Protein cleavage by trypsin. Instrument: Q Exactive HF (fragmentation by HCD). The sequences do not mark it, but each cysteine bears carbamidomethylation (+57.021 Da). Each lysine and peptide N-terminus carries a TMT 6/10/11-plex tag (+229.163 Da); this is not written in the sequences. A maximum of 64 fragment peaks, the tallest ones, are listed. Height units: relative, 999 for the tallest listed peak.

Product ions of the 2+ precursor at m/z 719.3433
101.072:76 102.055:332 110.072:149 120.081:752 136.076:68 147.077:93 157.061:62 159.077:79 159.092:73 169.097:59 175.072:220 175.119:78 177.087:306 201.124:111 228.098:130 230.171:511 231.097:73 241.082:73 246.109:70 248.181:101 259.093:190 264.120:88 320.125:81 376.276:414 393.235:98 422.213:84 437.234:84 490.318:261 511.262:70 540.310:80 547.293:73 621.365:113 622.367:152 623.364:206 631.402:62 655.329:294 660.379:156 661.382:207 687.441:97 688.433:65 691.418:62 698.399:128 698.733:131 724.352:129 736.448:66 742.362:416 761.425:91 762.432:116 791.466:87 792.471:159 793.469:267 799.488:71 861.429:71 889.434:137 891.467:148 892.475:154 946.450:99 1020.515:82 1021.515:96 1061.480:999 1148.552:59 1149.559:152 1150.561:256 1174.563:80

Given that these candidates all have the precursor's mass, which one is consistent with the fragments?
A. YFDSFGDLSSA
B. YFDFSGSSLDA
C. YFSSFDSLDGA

YFDSFGDLSSA, candidate A.

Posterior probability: 0.99
Peak identities: {"177.087": "y2", "264.120": "y3", "393.235": "b1", "655.329": "b3", "742.362": "b4", "889.434": "b5", "946.450": "b6", "1061.480": "b7", "1174.563": "b8", "159.077": "y2-H2O", "246.109": "y3-H2O", "724.352": "b4-H2O", "320.125": "int(FGD)", "120.081": "imm(F)", "136.076": "imm(Y)", "230.171": "intact tag"}